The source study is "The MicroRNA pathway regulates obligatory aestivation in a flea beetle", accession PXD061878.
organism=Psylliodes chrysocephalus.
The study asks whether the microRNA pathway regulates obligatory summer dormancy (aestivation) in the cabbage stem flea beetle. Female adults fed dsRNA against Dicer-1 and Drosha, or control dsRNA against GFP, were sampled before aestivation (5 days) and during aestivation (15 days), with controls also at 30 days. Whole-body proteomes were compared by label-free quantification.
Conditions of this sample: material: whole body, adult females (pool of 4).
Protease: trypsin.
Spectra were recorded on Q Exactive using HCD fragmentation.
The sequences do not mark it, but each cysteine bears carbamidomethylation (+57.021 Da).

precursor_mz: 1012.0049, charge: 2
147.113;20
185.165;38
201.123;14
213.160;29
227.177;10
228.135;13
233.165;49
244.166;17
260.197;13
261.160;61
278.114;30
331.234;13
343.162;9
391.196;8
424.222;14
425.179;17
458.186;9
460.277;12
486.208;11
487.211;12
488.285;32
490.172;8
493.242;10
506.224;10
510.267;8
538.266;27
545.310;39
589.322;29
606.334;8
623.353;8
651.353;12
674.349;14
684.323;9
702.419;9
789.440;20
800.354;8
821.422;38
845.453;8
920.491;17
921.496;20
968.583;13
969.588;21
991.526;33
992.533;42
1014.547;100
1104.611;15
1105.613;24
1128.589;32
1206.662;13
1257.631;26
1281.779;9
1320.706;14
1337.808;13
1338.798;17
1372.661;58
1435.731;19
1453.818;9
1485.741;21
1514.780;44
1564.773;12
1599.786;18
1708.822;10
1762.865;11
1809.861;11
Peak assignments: 1014.547 [y9]; 261.160 [b2]; 1372.661 [y12]; 233.165 [a2]; 1128.589 [y10]; 278.114 [YN internal]; 589.322 [y5]; 538.266 [b4]; 1257.631 [y11]; 1485.741 [y13]; 789.440 [y7]; 147.113 [y1]; 1599.786 [y14]; 425.179 [FYN internal]; 201.123 [SI internal]; 424.222 [b3]; 228.135 [NL internal]; 331.234 [y3]; 260.197 [y2]; 651.353 [b5]; 460.277 [y4]; 1762.865 [y15]; 506.224 [YNLD internal]; 343.162 [NLD internal]; 684.323 [PQSIEE internal]; 391.196 [YNL internal]; 510.267 [a4]; 623.353 [a5]
Best match: IFYNLDENPQSIEEALK (secure, 99%)
Modifications: none
Molecular formula: C91H139N21O31
Calculated mass: 2021.9946 Da
Error: +0.3 ppm
Explained intensity: 50%
Bond coverage: 13 of 16
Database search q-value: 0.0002
Protein's organism: Psylliodes chrysocephalus
Neutral mass: 2021.995 Da
Residues whose order the peaks leave open: I1-F2, P9-Q10, S11-I12
Probable second peptide in the scan: VITGSEDNTIAVFEGPPFK/2 at m/z 1011.01, with 213.160 [b2]; 488.285 [y4]; 545.310 [y5]; 674.349 [y6]; 821.422 [y7]; 920.491 [y8]; 991.526 [y9]; 1104.611 [y10]